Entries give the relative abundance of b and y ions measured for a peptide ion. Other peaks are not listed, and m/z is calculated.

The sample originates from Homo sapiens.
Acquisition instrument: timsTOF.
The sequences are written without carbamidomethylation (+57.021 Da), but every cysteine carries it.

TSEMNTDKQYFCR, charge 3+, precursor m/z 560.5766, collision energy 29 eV
681.8001 ... 999 = y(10)^2; 746.3214 ... 879 = y(11)^2; 789.8374 ... 620 = y(12)^2;
482.2180 ... 608 = y(3); 451.2211 ... 602 = y(6)^2; 616.2798 ... 602 = y(9)^2;
645.2814 ... 523 = y(4); 449.1701 ... 500 = b(4); 773.3399 ... 397 = y(5);
318.1296 ... 379 = b(3); 1231.5525 ... 373 = y(9); 563.2130 ... 331 = b(5);
1016.4619 ... 253 = y(7); 901.4349 ... 187 = y(6)

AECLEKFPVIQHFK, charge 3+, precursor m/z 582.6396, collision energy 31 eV
636.8586 ... 999 = y(10)^2; 773.4160 ... 944 = y(12)^2; 603.2443 ... 851 = b(5);
672.3828 ... 835 = y(5); 878.4077 ... 554 = b(7); 1015.5724 ... 539 = y(8);
975.4604 ... 515 = b(8); 431.2401 ... 453 = y(3); 771.4512 ... 297 = y(6);
559.2987 ... 289 = y(4); 1143.6674 ... 195 = y(9); 868.5040 ... 70 = y(7)

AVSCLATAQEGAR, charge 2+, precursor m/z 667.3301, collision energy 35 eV
803.4006 ... 999 = y(8); 732.3635 ... 919 = y(7); 418.1755 ... 739 = b(4);
560.2787 ... 739 = y(5); 631.3158 ... 709 = y(6); 531.2595 ... 609 = b(5);
916.4847 ... 529 = y(9); 1076.5154 ... 360 = y(10); 1163.5474 ... 220 = y(11);
602.2966 ... 90 = b(6)

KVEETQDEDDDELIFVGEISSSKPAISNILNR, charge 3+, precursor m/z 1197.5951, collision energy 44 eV
499.2931 ... 999 = y(9)^2; 773.8232 ... 838 = b(13)^2; 953.4337 ... 540 = b(16)^2;
716.4050 ... 467 = y(6); 830.3890 ... 403 = b(7); 997.5789 ... 395 = y(9);
486.2558 ... 330 = b(4); 959.4316 ... 314 = b(8); 1433.5551 ... 306 = b(12);
1189.4855 ... 290 = b(10); 1386.7699 ... 72 = y(13)

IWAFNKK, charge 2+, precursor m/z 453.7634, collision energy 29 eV
793.4355 ... 999 = y(6); 607.3562 ... 466 = y(5); 632.3191 ... 450 = b(5);
300.1707 ... 363 = b(2); 275.2078 ... 225 = y(2); 389.2507 ... 221 = y(3);
536.3191 ... 166 = y(4)

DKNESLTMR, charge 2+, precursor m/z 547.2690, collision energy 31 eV
850.4088 ... 999 = y(7); 607.3232 ... 885 = y(5); 736.3658 ... 592 = y(6);
358.1721 ... 386 = b(3); 520.2912 ... 326 = y(4); 306.1594 ... 310 = y(2);
407.2071 ... 168 = y(3)

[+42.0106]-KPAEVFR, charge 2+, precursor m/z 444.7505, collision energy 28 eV
322.1874 ... 999 = y(2); 339.2027 ... 382 = b(3); 468.2453 ... 288 = b(4);
714.3821 ... 288 = b(6); 421.2558 ... 272 = y(3); 550.2984 ... 246 = y(4)

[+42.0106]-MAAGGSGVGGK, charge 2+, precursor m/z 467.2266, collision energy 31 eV
689.3577 ... 999 = y(9); 504.2776 ... 742 = y(6); 430.1755 ... 524 = b(5);
417.2456 ... 385 = y(5); 618.3206 ... 380 = y(8); 517.2075 ... 340 = b(6);
316.1326 ... 167 = b(3)

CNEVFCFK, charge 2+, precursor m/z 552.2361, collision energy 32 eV
601.2803 ... 999 = y(4); 829.3913 ... 584 = y(6); 404.1234 ... 580 = b(3);
454.2119 ... 544 = y(3); 700.3487 ... 459 = y(5); 275.0808 ... 219 = b(2);
650.2603 ... 205 = b(5); 943.4342 ... 201 = y(7); 294.1812 ... 156 = y(2);
503.1919 ... 152 = b(4)

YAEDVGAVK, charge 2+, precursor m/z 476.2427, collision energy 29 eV
717.3777 ... 999 = y(7); 788.4149 ... 854 = y(8); 473.3082 ... 823 = y(5);
374.2398 ... 229 = y(4); 588.3351 ... 145 = y(6)

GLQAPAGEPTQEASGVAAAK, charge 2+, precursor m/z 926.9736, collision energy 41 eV
360.2242 ... 999 = y(4); 467.2613 ... 719 = b(5); 724.3624 ... 626 = b(8);
674.3832 ... 621 = y(8); 603.3461 ... 595 = y(7); 218.1499 ... 507 = y(2);
370.2085 ... 481 = b(4); 1483.7388 ... 445 = y(16); 299.1714 ... 435 = b(3);
289.1870 ... 383 = y(3); 803.4258 ... 326 = y(9); 538.2984 ... 285 = b(6);
1032.5320 ... 274 = y(11); 931.4843 ... 259 = y(10); 595.3198 ... 228 = b(7);
516.3140 ... 207 = y(6); 1129.5848 ... 160 = y(12); 1258.6273 ... 150 = y(13);
1315.6488 ... 114 = y(14)